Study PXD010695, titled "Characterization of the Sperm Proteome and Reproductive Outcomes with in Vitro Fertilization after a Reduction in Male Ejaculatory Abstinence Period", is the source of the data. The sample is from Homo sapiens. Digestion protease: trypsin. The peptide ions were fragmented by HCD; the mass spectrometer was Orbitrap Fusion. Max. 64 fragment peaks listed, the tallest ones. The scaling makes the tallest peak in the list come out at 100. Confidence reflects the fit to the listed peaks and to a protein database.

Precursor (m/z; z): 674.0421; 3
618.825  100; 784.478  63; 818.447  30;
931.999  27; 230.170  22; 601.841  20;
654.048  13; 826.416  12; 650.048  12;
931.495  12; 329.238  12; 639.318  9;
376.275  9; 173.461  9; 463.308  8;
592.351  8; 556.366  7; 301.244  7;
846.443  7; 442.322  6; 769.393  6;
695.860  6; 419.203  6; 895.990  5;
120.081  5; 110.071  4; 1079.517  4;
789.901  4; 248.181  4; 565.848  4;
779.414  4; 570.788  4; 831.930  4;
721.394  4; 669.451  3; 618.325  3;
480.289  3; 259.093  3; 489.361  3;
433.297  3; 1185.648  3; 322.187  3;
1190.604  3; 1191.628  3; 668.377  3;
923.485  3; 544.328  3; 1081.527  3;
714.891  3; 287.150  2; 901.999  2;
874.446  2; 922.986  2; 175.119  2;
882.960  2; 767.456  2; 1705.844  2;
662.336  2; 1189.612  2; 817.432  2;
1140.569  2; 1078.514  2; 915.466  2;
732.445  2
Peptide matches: {"(tmt)-VINIDFRDPEESK(tmt)": "99%"}
PTMs: a TMT 6/10/11-plex tag on the N-terminus and a TMT 6/10/11-plex tag on K13
Molecular formula: C84[13C]8H148N20[15N]2O28
Precursor mass error: +0.1 ppm
Matched intensity: 64%
Backbone bonds with an ion: 11 of 12
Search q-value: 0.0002
Protein match: Prolyl endopeptidase (PREP, P48147)
Position in protein: 313-325
Species: Homo sapiens
Residues the ladder does not order: F6-R7
What each peak is:
Imm-F: 120.081
whole tag: 230.170
int(EE): 259.093
a1+: 301.244
b1+: 329.238
y1+: 376.275
int(DFR): 419.203
b2+: 442.322
y2+: 463.308
b7++: 544.328
b3+: 556.366
y3+: 592.351
b8++: 601.841
y8++: 618.825
b4+: 669.451
b10++: 714.891
y4+: 721.394
b5-NH3+: 767.456
b11++: 779.414
b5+: 784.478
y11++: 789.901
y5+: 818.447
y12++: 846.443
y6-H2O+: 915.466
b8-NH3+: 1185.648